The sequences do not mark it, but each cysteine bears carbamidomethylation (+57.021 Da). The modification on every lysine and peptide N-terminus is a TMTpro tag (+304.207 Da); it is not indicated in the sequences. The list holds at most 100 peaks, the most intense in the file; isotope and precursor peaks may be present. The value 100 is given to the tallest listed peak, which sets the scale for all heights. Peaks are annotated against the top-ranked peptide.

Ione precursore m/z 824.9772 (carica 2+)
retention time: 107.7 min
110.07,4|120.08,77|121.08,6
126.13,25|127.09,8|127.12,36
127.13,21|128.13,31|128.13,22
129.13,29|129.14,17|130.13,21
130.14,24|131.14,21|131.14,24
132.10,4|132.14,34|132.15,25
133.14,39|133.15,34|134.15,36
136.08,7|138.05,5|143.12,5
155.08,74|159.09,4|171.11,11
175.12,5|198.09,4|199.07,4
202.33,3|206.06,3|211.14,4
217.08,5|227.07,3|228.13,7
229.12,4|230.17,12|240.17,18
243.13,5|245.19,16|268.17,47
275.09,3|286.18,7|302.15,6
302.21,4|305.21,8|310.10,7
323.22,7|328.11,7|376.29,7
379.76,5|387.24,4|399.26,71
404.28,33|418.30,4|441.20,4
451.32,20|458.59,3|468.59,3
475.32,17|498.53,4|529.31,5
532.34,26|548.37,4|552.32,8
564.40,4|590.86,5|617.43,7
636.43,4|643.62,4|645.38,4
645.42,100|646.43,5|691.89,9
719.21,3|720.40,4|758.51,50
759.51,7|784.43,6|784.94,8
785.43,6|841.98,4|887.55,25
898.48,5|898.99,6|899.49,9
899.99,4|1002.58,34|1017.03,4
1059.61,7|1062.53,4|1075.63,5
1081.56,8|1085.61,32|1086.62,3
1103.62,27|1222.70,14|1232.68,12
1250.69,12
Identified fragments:
b4: 645.42
F immonium: 120.08
internal PG: 155.08
y4: 399.26
b5: 758.51
internal PGL: 268.17
reporter ion: 133.14
reporter ion: 134.15
reporter ion: 127.12
reporter ion: 132.14
b7: 1002.58
reporter ion: 133.15
b1: 404.28
b8-H2O: 1085.61
reporter ion: 128.13
reporter ion: 129.13
b8: 1103.62
b3: 532.34
b6: 887.55
reporter ion: 126.13
reporter ion: 132.15
reporter ion: 130.14
reporter ion: 131.14
reporter ion: 128.13
reporter ion: 131.14
reporter ion: 130.13
reporter ion: 127.13
b2: 475.32
reporter ion: 129.14
y2: 245.19
a9: 1222.70
b9-H2O: 1232.68
b9: 1250.69
internal GL: 171.11
internal PG-CO: 127.09
tag ion: 305.21
a4: 617.43
a1: 376.29
b5 M+1: 759.51
internal FPG: 302.15
F immonium M+1: 121.08
internal GL-CO: 143.12
internal LE: 243.13
internal DT: 217.08
a8: 1075.63
b4 M+1: 646.43
internal DT-H2O: 199.07
y3: 302.21
b8-H2O M+1: 1086.62
Call: VAGLLEDTFPGLL
Probability: 0.99
Formula: C71[13C]7H126N14[15N]2O22
Explained intensity: 81%
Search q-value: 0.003
Organism: Homo sapiens
Neutral mass: 1647.940 Da
Order not shown by the fragments: none

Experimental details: Taxonomy: Homo sapiens. The proteins had been digested by trypsin. Acquisition details: instrument Orbitrap Exploris 480, fragmentation HCD.